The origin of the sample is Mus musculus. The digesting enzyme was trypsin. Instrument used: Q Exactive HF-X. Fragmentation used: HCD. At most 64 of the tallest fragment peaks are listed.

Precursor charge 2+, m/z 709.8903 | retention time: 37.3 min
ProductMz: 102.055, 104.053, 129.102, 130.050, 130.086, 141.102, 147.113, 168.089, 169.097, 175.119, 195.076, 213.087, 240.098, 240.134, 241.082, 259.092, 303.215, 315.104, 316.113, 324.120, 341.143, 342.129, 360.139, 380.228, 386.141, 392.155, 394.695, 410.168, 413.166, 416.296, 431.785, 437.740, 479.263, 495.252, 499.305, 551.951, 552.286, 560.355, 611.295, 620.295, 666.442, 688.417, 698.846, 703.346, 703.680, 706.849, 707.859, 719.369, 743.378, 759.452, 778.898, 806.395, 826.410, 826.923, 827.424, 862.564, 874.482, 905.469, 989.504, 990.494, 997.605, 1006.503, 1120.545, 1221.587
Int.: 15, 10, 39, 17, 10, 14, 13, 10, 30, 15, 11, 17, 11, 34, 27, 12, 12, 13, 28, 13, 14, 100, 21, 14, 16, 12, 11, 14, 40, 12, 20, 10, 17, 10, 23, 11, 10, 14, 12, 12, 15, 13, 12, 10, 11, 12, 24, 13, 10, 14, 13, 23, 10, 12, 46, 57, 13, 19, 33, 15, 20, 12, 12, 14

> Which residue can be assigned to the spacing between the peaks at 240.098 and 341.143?
Gap: 101.045 | Match: threonine (T) | Residue mass: 101.048

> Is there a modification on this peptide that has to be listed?
Yes, it carries cyclisation to pyroglutamate on the N-terminus.

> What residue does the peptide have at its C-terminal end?
Arginine, symbol R.

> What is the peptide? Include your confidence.
(pyro)-QQTSEPVHILKR
Probability correct: 99%

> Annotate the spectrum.
175.119	y1+
303.215	y2+
416.296	y3+
666.442	y5+
862.564	y7+
431.785	y7++
240.098	b2+
341.143	b3+
324.120	b3-NH3+
410.168	b4-H2O+
102.055	immonium E